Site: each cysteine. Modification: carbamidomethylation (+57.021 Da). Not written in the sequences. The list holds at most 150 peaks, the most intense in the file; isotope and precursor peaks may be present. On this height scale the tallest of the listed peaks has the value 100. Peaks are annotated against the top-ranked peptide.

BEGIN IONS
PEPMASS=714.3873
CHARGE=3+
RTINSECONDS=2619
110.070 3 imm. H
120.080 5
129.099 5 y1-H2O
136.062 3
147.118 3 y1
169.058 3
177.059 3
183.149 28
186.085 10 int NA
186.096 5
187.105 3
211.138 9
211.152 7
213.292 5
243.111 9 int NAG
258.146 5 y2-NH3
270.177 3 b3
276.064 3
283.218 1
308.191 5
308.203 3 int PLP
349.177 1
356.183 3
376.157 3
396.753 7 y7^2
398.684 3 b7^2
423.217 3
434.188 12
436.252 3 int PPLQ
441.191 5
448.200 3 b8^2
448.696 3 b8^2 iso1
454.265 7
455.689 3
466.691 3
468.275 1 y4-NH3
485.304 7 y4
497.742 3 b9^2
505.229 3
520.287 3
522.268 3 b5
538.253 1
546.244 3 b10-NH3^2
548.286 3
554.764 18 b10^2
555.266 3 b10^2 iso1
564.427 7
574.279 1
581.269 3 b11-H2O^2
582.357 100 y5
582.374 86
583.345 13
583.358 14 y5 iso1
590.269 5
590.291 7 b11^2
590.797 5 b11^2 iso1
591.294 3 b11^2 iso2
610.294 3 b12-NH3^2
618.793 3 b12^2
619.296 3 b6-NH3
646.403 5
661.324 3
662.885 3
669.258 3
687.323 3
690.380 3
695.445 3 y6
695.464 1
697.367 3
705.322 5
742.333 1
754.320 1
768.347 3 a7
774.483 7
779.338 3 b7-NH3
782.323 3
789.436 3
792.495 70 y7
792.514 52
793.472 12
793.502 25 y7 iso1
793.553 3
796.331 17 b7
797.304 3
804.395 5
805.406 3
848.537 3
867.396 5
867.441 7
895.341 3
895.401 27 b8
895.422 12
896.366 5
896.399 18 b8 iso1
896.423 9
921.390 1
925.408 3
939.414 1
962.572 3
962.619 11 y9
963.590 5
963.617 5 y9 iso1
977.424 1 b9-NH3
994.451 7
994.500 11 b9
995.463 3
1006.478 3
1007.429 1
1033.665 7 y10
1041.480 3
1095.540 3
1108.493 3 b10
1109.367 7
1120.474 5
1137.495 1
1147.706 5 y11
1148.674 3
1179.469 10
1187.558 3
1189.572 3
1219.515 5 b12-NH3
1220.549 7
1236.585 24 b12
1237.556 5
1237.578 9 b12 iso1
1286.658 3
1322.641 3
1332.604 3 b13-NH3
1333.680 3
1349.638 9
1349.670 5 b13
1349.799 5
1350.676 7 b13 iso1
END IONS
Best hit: VLGHDNCVVNAGLPLPPLQK, 99%
Modifications: only the fixed ones
Chemical formula: C95H157N27O27S
Precursor error: -2.9 ppm
Intensity explained: 50%
Neutral mass: 2140.140 Da

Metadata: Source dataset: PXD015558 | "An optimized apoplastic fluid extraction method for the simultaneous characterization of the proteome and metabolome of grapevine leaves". Species sampled: Vitis vinifera. Sample details: material: leaf apoplastic fluid; extract: apoplastic proteins, methanol/ammonium acetate precipitated, in-gel trypsin digest. Proteins were subjected to digestion with trypsin. MS/MS acquired on TripleTOF 6600.